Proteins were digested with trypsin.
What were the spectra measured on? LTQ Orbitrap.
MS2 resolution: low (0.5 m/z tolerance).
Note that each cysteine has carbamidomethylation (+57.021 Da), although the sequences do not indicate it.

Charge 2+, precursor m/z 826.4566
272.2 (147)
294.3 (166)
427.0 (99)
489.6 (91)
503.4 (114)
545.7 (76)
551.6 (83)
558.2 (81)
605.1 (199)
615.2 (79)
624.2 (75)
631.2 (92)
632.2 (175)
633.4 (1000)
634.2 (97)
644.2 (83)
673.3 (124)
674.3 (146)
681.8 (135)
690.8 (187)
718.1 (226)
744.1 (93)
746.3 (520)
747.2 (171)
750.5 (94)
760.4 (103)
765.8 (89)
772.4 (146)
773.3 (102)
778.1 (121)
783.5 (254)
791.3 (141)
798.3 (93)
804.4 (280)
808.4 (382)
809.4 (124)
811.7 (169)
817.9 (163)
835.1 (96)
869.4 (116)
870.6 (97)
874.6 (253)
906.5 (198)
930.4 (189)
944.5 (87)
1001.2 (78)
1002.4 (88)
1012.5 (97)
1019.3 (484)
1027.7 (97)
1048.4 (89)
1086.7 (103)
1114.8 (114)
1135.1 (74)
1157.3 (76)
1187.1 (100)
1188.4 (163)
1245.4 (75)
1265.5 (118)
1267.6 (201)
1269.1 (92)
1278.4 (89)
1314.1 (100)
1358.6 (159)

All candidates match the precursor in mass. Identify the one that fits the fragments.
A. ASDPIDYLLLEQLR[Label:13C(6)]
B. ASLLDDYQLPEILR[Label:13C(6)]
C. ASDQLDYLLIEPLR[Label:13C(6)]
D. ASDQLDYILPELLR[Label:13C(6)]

B: ASLLDDYQLPEILR[Label:13C(6)]. Totals of matched b and y ions: 5 for A, 14 for B, 8 for C and 9 for D.

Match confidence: 0.99
Fragment annotation: 272.2 = b3, 294.3 = y2, 615.2 = b6, 633.4 = y5, 634.2 = y5 13C, 746.3 = y6, 747.2 = y6 13C, 760.4 = b7-H2O, 874.6 = y7, 906.5 = b8, 1002.4 = b9-NH3, 1019.3 = b9, 1245.4 = b11, 1267.6 = y10, 1358.6 = b12